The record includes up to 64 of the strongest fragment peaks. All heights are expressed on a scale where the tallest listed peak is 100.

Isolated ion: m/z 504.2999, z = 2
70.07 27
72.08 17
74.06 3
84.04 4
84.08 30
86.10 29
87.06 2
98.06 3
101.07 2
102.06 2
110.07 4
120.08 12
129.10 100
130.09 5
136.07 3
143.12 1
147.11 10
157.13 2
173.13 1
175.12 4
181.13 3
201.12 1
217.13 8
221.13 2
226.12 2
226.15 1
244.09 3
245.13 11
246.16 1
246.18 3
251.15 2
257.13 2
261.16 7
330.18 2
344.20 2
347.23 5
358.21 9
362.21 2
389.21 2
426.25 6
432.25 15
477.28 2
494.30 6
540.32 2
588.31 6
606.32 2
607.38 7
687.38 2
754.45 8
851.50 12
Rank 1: (+57.02)-VPFLFTVK
Confidence in the match: probable, 90%
Modifications: carbamidomethylation on the N-terminus
Precursor mass error: +0.1 ppm
Share of listed intensity explained: 80%
Bond coverage: 7 of 7
Order taken from the database: none
Explained peaks:
* 70.07 = imm(P)
* 72.08 = imm(V)
* 74.06 = imm(T)
* 84.08 = imm(K-NH3)
* 86.10 = imm(L/I)
* 120.08 = imm(F)
* 129.10 = a(1)
* 130.09 = y(1)-NH3
* 147.11 = y(1)
* 173.13 = internal TV-CO
* 201.12 = internal TV
* 217.13 = internal PF-CO
* 226.15 = a(2)
* 245.13 = internal PF
* 246.18 = y(2)
* 344.20 = internal LFT-H2O
* 347.23 = y(3)
* 358.21 = internal PFL
* 362.21 = internal LFT
* 426.25 = y(7)^2
* 494.30 = y(4)
* 606.32 = internal PFLFT
* 607.38 = y(5)
* 754.45 = y(6)
* 851.50 = y(7)

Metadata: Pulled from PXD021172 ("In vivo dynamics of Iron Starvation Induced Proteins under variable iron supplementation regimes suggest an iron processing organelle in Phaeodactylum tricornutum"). Organism(s): Phaeodactylum tricornutum. Conditions of this sample: material: cells. Enzyme: trypsin. Instrument | Q Exactive Plus.